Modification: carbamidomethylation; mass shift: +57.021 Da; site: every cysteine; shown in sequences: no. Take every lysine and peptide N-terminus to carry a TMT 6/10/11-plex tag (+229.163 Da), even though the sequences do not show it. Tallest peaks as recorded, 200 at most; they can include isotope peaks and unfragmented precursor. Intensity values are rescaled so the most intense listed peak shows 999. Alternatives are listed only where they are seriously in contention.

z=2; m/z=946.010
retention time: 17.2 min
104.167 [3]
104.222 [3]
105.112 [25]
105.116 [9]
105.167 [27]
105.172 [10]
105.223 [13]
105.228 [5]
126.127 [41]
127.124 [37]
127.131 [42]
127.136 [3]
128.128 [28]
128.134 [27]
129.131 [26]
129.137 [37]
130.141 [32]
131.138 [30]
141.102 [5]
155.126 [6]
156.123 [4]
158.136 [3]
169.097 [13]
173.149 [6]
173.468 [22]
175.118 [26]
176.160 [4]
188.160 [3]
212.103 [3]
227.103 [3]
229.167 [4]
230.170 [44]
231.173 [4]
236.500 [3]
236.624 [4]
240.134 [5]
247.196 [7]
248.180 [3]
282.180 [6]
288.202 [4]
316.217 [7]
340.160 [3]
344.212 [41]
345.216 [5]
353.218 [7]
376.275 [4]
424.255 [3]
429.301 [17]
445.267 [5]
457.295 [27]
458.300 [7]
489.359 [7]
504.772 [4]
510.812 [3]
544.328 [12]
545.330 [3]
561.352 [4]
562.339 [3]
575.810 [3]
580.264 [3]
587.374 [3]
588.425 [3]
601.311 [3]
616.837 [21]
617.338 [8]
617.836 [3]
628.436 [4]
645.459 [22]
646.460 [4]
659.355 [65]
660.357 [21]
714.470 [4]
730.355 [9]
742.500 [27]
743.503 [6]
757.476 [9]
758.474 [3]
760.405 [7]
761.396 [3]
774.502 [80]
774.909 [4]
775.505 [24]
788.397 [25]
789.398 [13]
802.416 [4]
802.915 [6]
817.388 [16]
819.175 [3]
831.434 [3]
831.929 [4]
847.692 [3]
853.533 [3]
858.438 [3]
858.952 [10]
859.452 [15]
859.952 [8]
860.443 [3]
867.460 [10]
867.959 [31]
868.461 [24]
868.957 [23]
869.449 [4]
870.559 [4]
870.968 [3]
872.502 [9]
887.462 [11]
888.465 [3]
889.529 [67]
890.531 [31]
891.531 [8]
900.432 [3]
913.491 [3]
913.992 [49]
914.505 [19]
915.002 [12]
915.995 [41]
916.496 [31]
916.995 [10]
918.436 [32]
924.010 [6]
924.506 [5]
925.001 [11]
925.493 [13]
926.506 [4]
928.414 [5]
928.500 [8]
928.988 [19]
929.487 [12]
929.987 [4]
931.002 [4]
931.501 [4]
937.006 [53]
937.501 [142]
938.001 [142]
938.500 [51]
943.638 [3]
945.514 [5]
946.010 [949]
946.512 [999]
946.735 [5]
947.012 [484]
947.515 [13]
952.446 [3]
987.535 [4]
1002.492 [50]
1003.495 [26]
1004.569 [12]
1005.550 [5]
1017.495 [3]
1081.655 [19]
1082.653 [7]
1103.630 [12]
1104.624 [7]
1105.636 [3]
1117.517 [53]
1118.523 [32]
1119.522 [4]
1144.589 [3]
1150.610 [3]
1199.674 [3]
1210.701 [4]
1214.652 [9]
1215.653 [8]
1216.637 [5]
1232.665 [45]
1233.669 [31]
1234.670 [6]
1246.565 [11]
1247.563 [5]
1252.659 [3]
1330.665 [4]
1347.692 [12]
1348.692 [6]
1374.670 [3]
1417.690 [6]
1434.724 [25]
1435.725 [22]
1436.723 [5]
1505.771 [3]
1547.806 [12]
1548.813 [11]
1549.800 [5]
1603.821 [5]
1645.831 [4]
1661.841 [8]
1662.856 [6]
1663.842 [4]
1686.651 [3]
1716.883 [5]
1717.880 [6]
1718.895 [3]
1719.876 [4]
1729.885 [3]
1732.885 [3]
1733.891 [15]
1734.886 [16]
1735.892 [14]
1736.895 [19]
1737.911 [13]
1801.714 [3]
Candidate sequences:
#1 NLSDEVDDEKLR: 99%
Modifications: only the fixed ones | Chemical formula: C74[13C]8H137N19[15N]2O29 | Explained intensity: 81% | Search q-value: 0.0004 | Taxon: Chaetomium thermophilum | Neutral mass: 1890.005 Da
Fragment annotation:
reporter	126.13
reporter	127.12
reporter	127.13
reporter	127.14
reporter	128.13
reporter	128.13
reporter	129.13
reporter	129.14
reporter	130.14
reporter	131.14
y1	175.12
whole tag	230.17
whole tag iso1	231.17
y2	288.20
a1	316.22
b1	344.21
b1 iso1	345.22
a2	429.30
b2	457.30
b2 iso1	458.30
b3	544.33
b3 iso1	545.33
y8^2+	616.84
y8^2+ iso1	617.34
y8^2+ iso2	617.84
y3-17	628.44
y3	645.46
y3 iso1	646.46
b4	659.36
b4 iso1	660.36
y4-17	757.48
y4-17 iso1	758.47
a5	760.41
y4	774.50
y4 iso1	775.51
b5	788.40
b5 iso1	789.40
b10^2+	802.42
b10^2+ iso1	802.92
b11^2+	858.95
b11^2+ iso1	859.45
b11^2+ iso2	859.95
y5-17	872.50
b6	887.46
b6 iso1	888.47
y5	889.53
y5 iso1	890.53
y5 iso2	891.53
precursor-18^2+	937.01
precursor-17^2+	937.50
precursor-17^2+ iso1	938.00
precursor-17^2+ iso2	938.50
precursor^2+	946.01
precursor^2+ iso1	946.51
precursor^2+ iso2	947.01
precursor^2+ iso3	947.52
y6-17	987.54
b7	1002.49
b7 iso1	1003.50
y7	1103.63
y7 iso1	1104.62
y7 iso2	1105.64
b8	1117.52
b8 iso1	1118.52
b8 iso2	1119.52
y8-18	1214.65
y8-18 iso1	1215.65
y8	1232.67
y8 iso1	1233.67
y8 iso2	1234.67
b9	1246.57
b9 iso1	1247.56
y9-17	1330.67
y9	1347.69
y9 iso1	1348.69
y10-17	1417.69
y10	1434.72
y10 iso1	1435.73
y10 iso2	1436.72
y11	1547.81
y11 iso1	1548.81
b10	1603.82

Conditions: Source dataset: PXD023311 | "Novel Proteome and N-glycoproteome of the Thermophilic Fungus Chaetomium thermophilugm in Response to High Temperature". Sample from Thermochaetoides thermophila. Conditions of this sample: strain: CGMCC 3.17990; material: mycelium; medium: CCM medium; time: 3 days growth; temperature: 30, 50 and 55 °C mixed in one TMT set; fraction: 2. Protease for the digest: trypsin. Data were collected with HCD fragmentation on Q Exactive Plus.